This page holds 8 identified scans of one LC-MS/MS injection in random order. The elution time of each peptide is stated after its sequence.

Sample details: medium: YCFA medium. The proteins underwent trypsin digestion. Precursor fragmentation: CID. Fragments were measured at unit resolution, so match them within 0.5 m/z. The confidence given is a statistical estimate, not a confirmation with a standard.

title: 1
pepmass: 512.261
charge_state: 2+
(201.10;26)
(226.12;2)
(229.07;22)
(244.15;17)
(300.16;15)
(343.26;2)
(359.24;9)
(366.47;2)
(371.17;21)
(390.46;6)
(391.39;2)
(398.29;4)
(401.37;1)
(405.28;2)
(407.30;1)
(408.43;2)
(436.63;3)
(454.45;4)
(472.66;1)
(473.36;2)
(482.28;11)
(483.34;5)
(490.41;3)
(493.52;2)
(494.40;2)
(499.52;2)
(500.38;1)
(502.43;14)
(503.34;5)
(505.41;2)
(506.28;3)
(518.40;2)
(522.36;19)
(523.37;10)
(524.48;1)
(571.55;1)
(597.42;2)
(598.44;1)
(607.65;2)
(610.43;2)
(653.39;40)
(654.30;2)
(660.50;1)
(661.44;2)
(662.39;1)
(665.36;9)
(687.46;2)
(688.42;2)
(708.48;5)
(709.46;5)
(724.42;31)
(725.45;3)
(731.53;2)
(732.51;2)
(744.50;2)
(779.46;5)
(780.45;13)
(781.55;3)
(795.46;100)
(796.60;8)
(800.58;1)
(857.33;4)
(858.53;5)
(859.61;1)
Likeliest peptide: DIAAFFDPK
Confidence in the match: almost certain, 99%
Matched peaks: 795.46 [y7], 653.39 [y5], 724.42 [y6], 201.10 [a2], 229.07 [b2], 371.17 [b4], 244.15 [y2], 300.16 [b3], 780.45 [b7], 359.24 [y3], 665.36 [b6], 796.60 [y7 iso1], 398.29 [y7^2+], 506.28 [y4], 781.55 [b7 iso1], 725.45 [y6 iso1], 226.12 [y2-18], 654.30 [y5 iso1]
tR = 70.5 min

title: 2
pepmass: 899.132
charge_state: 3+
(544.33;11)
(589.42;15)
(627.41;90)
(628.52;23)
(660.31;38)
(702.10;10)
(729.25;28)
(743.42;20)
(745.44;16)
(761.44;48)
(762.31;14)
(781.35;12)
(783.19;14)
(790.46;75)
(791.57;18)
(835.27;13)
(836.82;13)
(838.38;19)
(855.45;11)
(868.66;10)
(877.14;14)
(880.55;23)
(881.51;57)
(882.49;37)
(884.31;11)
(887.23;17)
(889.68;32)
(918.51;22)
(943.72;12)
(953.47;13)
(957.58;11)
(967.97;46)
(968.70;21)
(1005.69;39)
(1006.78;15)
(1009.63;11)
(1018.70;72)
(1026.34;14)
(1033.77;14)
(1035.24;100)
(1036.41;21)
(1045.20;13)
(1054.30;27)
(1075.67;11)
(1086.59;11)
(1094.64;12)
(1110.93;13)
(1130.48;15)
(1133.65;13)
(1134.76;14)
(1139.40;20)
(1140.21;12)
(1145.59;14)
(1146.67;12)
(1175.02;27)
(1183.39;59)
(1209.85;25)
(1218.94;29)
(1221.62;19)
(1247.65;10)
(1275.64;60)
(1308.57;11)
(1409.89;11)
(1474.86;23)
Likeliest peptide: AYLAGLATPVESSTLSESQYPQAALK
Confidence in the match: almost certain, 99%
Matched peaks: 1035.24 [b20^2+], 627.41 [y6], 790.46 [y7], 1018.70 [y19^2+], 1275.64 [b25^2+], 1183.39 [b23^2+], 761.44 [b8], 967.97 [y18^2+], 1005.69 [y9], 660.31 [b7], 889.68 [b18^2+], 1218.94 [b24^2+], 1054.30 [y20^2+], 1209.85 [b24-18^2+], 880.55 [b18-18^2+], 628.52 [y6 iso1], 1474.86 [b15], 918.51 [y8], 743.42 [b8-18], 1139.40 [y22^2+], 1221.62 [y11], 791.57 [y7 iso1], 1006.78 [y9 iso1], 589.42 [b6], 762.31 [b8 iso1], 953.47 [b19^2+], 1110.93 [y21^2+], 781.35 [b16^2+], 1086.59 [b11], 957.58 [b10]
tR = 65.7 min

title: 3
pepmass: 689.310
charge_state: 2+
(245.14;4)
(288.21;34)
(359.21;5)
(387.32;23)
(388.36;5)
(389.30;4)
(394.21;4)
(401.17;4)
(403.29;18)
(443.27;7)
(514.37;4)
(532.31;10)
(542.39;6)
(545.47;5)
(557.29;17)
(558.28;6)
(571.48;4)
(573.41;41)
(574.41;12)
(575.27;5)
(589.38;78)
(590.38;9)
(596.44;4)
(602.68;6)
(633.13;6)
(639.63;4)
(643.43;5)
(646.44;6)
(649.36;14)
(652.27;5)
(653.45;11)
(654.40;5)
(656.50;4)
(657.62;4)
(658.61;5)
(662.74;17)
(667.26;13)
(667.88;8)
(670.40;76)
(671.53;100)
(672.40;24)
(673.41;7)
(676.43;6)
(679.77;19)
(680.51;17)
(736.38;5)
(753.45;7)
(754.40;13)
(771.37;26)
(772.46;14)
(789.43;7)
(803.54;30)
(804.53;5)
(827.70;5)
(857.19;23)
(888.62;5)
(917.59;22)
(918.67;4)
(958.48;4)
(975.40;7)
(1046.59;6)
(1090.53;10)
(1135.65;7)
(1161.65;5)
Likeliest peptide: ESDENLTGEDIR
Confidence in the match: almost certain, 99%
Matched peaks: 589.38 [y5], 670.40 [b6-18], 288.21 [y2], 803.54 [y7], 771.37 [b7-18], 917.59 [y8], 403.29 [y3], 680.51 [p-18^2+], 557.29 [b5-18], 772.46 [b7-18 iso1], 1090.53 [b10], 532.31 [y4], 590.38 [y5 iso1], 975.40 [b9], 789.43 [b7], 443.27 [b4-18], 1046.59 [y9], 804.53 [y7 iso1], 575.27 [b5], 1161.65 [y10], 514.37 [y4-18], 958.48 [b9-17], 918.67 [y8 iso1]
tR = 34.8 min

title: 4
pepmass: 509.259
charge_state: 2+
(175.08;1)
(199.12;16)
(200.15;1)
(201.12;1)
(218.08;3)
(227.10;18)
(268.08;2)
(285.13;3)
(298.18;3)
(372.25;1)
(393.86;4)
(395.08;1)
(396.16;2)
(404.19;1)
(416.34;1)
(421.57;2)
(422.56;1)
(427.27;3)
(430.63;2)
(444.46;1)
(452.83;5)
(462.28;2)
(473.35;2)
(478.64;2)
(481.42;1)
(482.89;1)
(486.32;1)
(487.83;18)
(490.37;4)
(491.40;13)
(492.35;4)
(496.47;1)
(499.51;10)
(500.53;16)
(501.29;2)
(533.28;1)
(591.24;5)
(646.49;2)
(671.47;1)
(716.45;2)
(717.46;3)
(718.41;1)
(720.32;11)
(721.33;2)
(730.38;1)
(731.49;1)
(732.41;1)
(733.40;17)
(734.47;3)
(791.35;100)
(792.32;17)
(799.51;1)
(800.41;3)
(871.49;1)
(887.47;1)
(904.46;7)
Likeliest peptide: ILAEEDEAK
Confidence in the match: almost certain, 99%
Matched peaks: 791.35 [y7], 227.10 [b2], 792.32 [y7 iso1], 500.53 [p-18^2+], 199.12 [a2], 720.32 [y6], 904.46 [y8], 591.24 [y5], 452.83 [y8^2+], 298.18 [b3], 800.41 [b7], 218.08 [y2], 427.27 [b4], 721.33 [y6 iso1]
tR = 23.9 min

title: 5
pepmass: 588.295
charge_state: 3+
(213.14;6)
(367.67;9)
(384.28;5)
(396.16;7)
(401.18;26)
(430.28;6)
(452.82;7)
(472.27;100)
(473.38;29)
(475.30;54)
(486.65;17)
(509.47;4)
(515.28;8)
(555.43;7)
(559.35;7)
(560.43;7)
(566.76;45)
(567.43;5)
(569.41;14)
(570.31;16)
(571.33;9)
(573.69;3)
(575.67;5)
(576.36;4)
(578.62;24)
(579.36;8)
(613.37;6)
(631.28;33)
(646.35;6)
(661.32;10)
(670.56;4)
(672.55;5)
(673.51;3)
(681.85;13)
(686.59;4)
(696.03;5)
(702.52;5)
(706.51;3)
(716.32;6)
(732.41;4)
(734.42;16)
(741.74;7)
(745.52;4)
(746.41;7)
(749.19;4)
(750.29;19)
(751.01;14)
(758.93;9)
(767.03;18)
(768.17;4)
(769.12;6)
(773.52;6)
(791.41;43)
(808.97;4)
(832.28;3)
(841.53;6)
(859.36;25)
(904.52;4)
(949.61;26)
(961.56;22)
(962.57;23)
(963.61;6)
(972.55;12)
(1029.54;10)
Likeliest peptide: VMETGIDLLGFDAPER
Confidence in the match: almost certain, 99%
Matched peaks: 472.27 [y4], 566.76 [y10^2+], 791.41 [y7], 631.28 [b6], 473.38 [y4 iso1], 401.18 [y3], 859.36 [b8], 767.03 [y14^2+], 486.65 [b9^2+], 734.42 [y6], 570.31 [y5-17], 681.85 [b13^2+], 972.55 [b9], 1029.54 [b10], 367.67 [y6^2+], 515.28 [b10^2+], 396.16 [y7^2+], 452.82 [y8^2+], 746.41 [b7], 430.28 [b8^2+], 613.37 [b6-18], 716.32 [y6-18], 646.35 [b12^2+], 213.14 [b2-18], 702.52 [y13^2+], 509.47 [y9^2+], 904.52 [y8]
tR = 76.8 min

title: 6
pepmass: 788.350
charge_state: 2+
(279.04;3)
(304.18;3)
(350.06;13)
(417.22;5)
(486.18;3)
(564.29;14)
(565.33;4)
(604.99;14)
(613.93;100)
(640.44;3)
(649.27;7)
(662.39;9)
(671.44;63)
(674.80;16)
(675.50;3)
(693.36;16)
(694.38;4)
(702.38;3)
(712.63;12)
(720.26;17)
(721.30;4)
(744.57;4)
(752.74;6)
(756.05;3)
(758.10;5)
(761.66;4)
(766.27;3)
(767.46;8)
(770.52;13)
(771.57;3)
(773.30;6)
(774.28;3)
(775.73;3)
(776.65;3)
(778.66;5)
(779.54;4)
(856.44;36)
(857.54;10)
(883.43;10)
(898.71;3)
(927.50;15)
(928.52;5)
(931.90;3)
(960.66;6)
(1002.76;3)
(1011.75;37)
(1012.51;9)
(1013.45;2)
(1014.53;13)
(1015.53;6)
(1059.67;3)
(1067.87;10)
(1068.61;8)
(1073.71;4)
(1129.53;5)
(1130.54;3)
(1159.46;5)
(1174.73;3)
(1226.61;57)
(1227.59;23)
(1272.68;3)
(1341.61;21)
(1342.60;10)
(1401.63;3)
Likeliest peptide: AYDPDSAYEFLER
Confidence in the match: almost certain, 99%
Matched peaks: 613.93 [y10^2+], 671.44 [y11^2+], 1226.61 [y10], 856.44 [y6], 1227.59 [y10 iso1], 1341.61 [y11], 720.26 [b7], 693.36 [y5], 927.50 [y7], 604.99 [y10-18^2+], 564.29 [y4], 350.06 [b3], 1014.53 [y8], 1342.60 [y11 iso1], 857.54 [y6 iso1], 883.43 [b8], 662.39 [y11-18^2+], 649.27 [b6], 1015.53 [y8 iso1], 1159.46 [b10], 928.52 [y7 iso1], 1129.53 [y9], 417.22 [y3], 721.30 [b7 iso1], 694.38 [y5 iso1], 304.18 [y2], 1401.63 [b12], 1272.68 [b11], 702.38 [b7-18], 1130.54 [y9 iso1]
tR = 64.1 min

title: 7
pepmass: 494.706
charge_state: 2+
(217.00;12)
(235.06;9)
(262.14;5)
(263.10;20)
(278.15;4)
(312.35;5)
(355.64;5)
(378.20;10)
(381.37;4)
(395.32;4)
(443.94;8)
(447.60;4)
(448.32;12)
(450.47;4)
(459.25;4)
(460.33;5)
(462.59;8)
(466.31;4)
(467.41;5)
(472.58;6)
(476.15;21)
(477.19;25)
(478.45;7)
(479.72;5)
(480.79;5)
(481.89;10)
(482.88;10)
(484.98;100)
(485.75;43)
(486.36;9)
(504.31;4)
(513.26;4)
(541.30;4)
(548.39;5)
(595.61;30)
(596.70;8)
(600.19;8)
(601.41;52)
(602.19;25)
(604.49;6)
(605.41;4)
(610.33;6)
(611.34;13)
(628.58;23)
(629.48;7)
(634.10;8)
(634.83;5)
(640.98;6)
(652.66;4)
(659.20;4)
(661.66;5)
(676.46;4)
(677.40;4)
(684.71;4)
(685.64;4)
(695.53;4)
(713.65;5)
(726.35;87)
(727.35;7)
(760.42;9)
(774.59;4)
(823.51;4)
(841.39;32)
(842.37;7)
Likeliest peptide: FDDYWDK
Confidence in the match: almost certain, 99%
Matched peaks: 726.35 [y5], 841.39 [y6], 263.10 [b2], 611.34 [y4], 448.32 [y3], 378.20 [b3], 235.06 [a2], 842.37 [b6], 727.35 [b5], 262.14 [y2], 541.30 [b4], 513.26 [a4]
tR = 48.1 min

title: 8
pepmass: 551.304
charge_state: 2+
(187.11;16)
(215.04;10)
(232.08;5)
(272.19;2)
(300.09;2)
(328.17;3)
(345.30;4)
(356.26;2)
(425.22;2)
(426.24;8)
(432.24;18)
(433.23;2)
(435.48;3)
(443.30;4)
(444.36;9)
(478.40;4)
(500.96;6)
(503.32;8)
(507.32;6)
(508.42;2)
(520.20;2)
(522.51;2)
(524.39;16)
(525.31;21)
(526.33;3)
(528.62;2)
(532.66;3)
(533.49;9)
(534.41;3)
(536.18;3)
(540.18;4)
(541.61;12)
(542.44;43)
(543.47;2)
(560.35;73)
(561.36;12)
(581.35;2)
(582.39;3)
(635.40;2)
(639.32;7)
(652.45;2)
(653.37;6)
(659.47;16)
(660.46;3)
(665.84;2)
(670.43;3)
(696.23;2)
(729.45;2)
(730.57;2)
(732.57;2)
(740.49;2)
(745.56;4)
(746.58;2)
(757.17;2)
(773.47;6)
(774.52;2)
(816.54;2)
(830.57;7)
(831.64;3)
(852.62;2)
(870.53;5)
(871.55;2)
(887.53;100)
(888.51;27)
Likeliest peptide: TLGGNVGASLGR
Confidence in the match: almost certain, 99%
Matched peaks: 887.53 [y10], 560.35 [y6], 542.44 [p-18^2+], 888.51 [y10 iso1], 525.31 [b6-17], 432.24 [y4], 524.39 [b6-18], 187.11 [a2], 659.47 [y7], 561.36 [y6 iso1], 215.04 [b2], 444.36 [y10^2+], 426.24 [b5-17], 503.32 [y5], 830.57 [y9], 773.47 [y8], 653.37 [b8-17], 500.96 [y11^2+], 232.08 [y2], 443.30 [b5], 345.30 [y3], 670.43 [b8], 328.17 [y3-17], 582.39 [b7-17], 660.46 [y7 iso1], 526.33 [b6-17 iso1], 831.64 [y9 iso1], 425.22 [b5-18], 652.45 [b8-18], 433.23 [y4 iso1], 740.49 [b9-17], 774.52 [y8 iso1], 581.35 [b7-18]
tR = 34.5 min